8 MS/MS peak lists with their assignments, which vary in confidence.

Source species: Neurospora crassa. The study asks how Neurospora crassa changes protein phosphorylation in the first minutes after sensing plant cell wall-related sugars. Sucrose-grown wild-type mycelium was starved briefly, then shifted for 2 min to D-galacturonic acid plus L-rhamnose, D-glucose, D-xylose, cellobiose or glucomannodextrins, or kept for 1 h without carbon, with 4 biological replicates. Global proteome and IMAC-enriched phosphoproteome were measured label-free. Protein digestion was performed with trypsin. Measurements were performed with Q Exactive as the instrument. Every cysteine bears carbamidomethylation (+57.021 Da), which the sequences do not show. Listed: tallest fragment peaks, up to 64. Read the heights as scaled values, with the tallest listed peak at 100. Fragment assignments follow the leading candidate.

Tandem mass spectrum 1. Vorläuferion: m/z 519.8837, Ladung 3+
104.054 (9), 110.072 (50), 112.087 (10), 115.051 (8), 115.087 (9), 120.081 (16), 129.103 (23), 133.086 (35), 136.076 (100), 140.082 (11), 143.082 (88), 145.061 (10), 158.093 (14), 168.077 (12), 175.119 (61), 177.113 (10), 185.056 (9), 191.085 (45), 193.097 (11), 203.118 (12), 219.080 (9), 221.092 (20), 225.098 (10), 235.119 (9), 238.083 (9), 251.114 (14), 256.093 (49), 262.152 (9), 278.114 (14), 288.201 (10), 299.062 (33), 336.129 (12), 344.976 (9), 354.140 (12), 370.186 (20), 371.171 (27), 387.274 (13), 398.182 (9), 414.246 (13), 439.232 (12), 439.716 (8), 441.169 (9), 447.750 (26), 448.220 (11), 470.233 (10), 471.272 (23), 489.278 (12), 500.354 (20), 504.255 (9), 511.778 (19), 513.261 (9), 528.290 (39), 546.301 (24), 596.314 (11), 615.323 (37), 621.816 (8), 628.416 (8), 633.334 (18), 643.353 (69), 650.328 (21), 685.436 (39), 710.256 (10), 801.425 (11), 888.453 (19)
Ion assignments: y1 +R (175.119) | y2 +S (262.152) | y5 +GGL (489.278) | y6 +G (546.301) | y7 +S (633.334) | b2 +SM (219.080) | y1-NH3 (158.093) | y4-H2O (414.246) | y5-H2O (471.272) | y6-H2O (528.290) | y7-H2O (615.323) | y9-H3PO4 (801.425) | y10-H3PO4 (888.453) | y11-H3PO4++ (513.261) | a2 (191.085) | a3 (278.114) | int(SEH-H2O) (336.129) | int(SEH) (354.140) | immonium M (104.054) | immonium H (110.072) | immonium R-NH3 (112.087)
What it could be:
- SMSEHSS[Phospho]VSGGGLSR 70%
- SMSEHSSVS[Phospho]GGGLSR 20%
- SMSEHS[Phospho]SVSGGGLSR 10%
Observed mass: 1556.629 Da

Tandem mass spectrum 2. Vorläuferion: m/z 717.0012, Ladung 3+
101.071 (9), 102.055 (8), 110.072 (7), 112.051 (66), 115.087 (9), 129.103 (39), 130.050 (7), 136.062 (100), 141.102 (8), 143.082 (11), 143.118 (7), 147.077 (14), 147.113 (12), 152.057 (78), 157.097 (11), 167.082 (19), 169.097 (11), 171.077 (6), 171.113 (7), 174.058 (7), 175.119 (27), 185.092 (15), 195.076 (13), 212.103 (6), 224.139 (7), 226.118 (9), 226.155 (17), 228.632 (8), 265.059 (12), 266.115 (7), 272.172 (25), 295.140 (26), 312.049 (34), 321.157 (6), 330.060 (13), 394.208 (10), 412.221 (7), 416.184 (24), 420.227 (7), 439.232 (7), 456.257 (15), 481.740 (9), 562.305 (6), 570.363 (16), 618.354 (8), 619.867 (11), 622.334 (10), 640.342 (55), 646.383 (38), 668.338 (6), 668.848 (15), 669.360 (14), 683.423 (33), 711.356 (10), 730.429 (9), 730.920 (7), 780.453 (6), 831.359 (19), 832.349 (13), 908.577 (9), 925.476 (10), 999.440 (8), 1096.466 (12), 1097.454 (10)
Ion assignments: y1 +R (175.119) | y4 +PPS (456.257) | y4++ (228.632) | y6 +PS (640.342) | y4-NH3 (439.232) | y6-H2O (622.334) | b7-H3PO4 (711.356) | immonium Q (101.071)
What it could be:
- RATQQGS[Phospho]PTSTSGAVPSPPSR 40%
- RATQQGSPTSTS[Phospho]GAVPSPPSR 5%
Observed mass: 2147.982 Da

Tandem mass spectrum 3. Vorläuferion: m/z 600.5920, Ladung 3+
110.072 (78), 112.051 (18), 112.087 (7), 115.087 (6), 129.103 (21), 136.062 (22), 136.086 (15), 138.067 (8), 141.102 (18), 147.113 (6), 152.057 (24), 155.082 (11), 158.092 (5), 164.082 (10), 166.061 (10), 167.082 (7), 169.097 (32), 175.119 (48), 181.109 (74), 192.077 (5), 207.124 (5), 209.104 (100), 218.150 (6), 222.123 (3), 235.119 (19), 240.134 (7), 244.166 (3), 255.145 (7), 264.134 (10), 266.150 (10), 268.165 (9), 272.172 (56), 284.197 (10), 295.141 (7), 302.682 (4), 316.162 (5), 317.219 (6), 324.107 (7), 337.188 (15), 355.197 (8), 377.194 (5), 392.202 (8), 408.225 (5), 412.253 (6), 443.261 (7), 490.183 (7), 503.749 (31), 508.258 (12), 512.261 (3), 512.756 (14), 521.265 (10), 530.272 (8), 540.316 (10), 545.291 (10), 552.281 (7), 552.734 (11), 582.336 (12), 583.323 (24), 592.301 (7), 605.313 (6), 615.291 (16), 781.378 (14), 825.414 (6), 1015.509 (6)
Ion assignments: y1 +R (175.119) | y2 +P (272.172) | b2 +HA (209.104) | b4 +PA (377.194) | y1-NH3 (158.092) | y2-NH3 (255.145) | a2 (181.109) | int(APA) (240.134) | int(PAP) (266.150) | int(APAP) (337.188) | immonium H (110.072) | immonium R-NH3 (112.087)
What it could be:
- HAPAPAPHLS[Phospho]SNTS[Phospho]PR 30%
- HAPAPAPHLSS[Phospho]NTS[Phospho]PR 25%
- HAPAPAPHLS[Phospho]S[Phospho]NTSPR 25%
Observed mass: 1798.754 Da

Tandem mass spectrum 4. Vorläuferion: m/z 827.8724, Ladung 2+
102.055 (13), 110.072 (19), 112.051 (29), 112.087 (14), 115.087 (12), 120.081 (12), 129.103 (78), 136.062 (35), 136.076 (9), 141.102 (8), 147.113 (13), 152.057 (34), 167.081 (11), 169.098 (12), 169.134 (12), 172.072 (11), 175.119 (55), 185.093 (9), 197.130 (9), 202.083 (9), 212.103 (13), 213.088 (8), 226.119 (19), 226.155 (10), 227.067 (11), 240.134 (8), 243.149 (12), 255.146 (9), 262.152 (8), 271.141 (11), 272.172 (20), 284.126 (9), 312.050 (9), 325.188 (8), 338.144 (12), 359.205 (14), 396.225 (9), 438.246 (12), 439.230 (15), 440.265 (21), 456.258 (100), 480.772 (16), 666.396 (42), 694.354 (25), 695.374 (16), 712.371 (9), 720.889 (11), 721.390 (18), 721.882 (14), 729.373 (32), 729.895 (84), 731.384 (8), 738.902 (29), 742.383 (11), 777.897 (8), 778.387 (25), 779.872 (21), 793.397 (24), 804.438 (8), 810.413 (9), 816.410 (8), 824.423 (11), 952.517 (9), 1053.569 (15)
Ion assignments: y1 +R (175.119) | y2 +S (262.152) | y3 +P (359.205) | y4 +P (456.258) | y6 +PL (666.396) | b2 +NG (172.072) | b3 +V (271.141) | y4-H2O (438.246) | y4-NH3 (439.230) | a3 (243.149) | immonium R-NH3 (112.087)
What it could be:
- NGVIDRS[Phospho]S[Phospho]PLPPSR 99%
Modified residues: phosphorylation on S7 and phosphorylation on S8
Observed mass: 1653.730 Da

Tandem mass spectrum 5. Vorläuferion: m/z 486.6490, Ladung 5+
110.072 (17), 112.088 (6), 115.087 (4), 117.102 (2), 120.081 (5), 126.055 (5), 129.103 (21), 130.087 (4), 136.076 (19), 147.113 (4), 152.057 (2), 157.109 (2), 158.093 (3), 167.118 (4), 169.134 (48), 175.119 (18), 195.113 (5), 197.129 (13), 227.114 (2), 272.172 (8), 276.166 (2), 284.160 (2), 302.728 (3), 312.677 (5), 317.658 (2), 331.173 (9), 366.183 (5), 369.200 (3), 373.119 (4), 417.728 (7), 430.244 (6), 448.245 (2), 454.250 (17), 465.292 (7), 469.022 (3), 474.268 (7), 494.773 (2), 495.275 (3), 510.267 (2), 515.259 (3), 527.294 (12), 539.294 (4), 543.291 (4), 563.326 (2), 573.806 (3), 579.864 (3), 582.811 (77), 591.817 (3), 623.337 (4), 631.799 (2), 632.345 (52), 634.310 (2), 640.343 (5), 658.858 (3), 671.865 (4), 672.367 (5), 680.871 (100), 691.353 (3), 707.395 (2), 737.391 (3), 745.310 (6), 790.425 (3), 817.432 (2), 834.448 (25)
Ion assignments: y1 +R (175.119) | y2 +P (272.172) | y5 +PPP (563.326) | y8++ +PIR (465.292) | y10++ +TK (579.864) | y1-H2O (157.109) | y1-NH3 (158.093) | immonium R-NH3 (112.088) | immonium Y (136.076)
What it could be:
- YGSERPPS[Phospho]PGYTKPIRPPPPR 65%
- YGS[Phospho]ERPPSPGYTKPIRPPPPR 10%
- YGSERPPSPGY[Phospho]TKPIRPPPPR 10%
Observed mass: 2428.209 Da

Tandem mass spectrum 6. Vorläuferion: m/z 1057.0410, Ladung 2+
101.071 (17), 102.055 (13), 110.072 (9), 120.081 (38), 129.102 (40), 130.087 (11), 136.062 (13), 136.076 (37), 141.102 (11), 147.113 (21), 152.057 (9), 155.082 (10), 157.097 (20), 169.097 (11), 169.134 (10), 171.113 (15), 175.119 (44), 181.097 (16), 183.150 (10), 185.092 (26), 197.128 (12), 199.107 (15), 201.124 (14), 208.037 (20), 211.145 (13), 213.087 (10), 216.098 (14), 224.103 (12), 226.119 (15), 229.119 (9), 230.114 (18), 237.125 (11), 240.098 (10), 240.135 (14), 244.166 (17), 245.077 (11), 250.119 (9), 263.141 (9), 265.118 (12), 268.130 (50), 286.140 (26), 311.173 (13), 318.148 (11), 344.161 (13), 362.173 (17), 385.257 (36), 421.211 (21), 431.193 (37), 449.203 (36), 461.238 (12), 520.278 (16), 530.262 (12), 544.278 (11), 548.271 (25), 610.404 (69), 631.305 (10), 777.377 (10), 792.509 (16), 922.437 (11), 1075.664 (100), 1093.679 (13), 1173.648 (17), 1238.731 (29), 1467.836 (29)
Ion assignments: y1 +R (175.119) | y3 +PL (385.257) | y5 +PK (610.404) | y10 (1173.648) | b2 +SP (185.092) | b3 +T (286.140) | b4 +Y (449.203) | b5 +V (548.271) | b7 +TQ (777.377) | y7-H3PO4 (792.509) | y10-H3PO4 (1075.664) | y11-H3PO4 (1238.731) | y13-H3PO4 (1467.836) | b3-H2O (268.130) | b4-H2O (431.193) | b5-H2O (530.262) | b6-H2O (631.305) | b8-H2O (922.437) | a2 (157.097) | a4 (421.211) | a5 (520.278) | int(PT-CO) (171.113) | int(PT-H2O) (181.097) | int(PL-CO) (183.150) | int(PT) (199.107) | int(VT) (201.124) | int(PL) (211.145) | int(TQ) (230.114) | int(TY-CO) (237.125) | int(YV) (263.141) | int(TY) (265.118) | int(PTY-H2O) (344.161) | int(PTY) (362.173) | int(PTYV) (461.238) | immonium Q (101.071) | immonium Y (136.076)
What it could be:
- SPTYVTQYPSVLS[Phospho]PKPLR 99%
Modified residues: phosphorylation on S13
Observed mass: 2112.067 Da

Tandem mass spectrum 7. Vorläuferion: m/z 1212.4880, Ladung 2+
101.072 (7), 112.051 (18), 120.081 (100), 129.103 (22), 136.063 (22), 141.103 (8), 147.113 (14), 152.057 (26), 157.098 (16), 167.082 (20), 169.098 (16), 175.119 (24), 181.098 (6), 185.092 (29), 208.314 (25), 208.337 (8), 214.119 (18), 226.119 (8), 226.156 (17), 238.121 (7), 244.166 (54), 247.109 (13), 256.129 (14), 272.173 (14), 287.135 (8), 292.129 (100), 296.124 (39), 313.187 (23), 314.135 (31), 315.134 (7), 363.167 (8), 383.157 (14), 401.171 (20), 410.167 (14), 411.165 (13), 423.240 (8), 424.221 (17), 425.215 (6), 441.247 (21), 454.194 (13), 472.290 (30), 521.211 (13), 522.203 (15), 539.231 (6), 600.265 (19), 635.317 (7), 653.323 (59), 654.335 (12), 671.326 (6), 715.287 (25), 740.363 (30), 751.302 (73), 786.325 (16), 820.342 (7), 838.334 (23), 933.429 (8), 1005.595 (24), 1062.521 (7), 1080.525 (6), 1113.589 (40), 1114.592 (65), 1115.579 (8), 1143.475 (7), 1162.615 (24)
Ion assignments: y1 +K (147.113) | y2 +P (244.166) | y3 +S[Phospho] (411.165) | y6 +PDQ (751.302) | y7 +S (838.334) | b3 +SGF (292.129) | b4 +A (363.167) | y1-H2O (129.103) | y2-H2O (226.156) | y3-H3PO4 (313.187) | y4-H3PO4 (441.247) | y4-H2O (521.211) | y6-H3PO4 (653.323) | y7-H3PO4 (740.363) | int(AP-CO) (141.103) | int(PS-CO) (157.098) | int(PS-H2O) (167.082) | int(AP) (169.098) | int(PS) (185.092) | int(APS-H2O) (238.121) | int(APS) (256.129) | int(SAQ) (287.135) | int(PSE-H2O) (296.124) | int(PSE) (314.135) | int(PSESAQ) (600.265) | immonium Q (101.072) | immonium F (120.081)
What it could be:
- SGFAPSESAQDAS[Phospho]SALSPDQS[Phospho]PK 35%
- SGFAPSESAQDASS[Phospho]ALSPDQS[Phospho]PK 30%
- SGFAPS[Phospho]ESAQDASSALSPDQS[Phospho]PK 10%
- SGFAPSES[Phospho]AQDASSALSPDQS[Phospho]PK 10%
Observed mass: 2422.961 Da

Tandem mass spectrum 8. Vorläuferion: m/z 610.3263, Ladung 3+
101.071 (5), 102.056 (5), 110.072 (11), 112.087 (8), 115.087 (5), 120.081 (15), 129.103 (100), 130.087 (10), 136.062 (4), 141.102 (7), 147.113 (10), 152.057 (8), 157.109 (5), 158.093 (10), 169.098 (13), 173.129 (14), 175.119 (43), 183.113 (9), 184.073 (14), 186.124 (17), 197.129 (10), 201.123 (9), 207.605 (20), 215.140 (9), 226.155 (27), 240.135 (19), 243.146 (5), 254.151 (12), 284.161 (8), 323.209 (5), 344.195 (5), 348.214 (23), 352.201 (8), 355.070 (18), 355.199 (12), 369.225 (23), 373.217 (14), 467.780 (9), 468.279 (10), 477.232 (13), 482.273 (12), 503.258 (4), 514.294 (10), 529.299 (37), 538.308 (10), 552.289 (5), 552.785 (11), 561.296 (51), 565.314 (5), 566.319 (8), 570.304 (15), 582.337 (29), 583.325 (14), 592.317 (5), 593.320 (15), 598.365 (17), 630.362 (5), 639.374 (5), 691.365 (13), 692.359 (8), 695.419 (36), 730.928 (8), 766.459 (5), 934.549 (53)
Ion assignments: y1 +R (175.119) | y3 +PT (373.217) | y5 +PK (598.365) | y6 +P (695.419) | y6++ (348.214) | y7 +A (766.459) | y9 +PA (934.549) | y9++ (467.780) | y13++ (639.374) | y1-H2O (157.109) | y1-NH3 (158.093) | y13-H2O++ (630.362) | b3-H3PO4 (254.151) | b4-H3PO4 (355.199) | int(PAA) (240.135) | int(GGK) (243.146) | int(PPK) (323.209) | int(TGGK) (344.195) | immonium R-NH3 (112.087) | y9++ isotope (468.279)
What it could be:
- AS[Phospho]ITVTGGKPAAPPKPTR 45%
- ASIT[Phospho]VTGGKPAAPPKPTR 35%
- ASITVT[Phospho]GGKPAAPPKPTR 15%
Observed mass: 1827.957 Da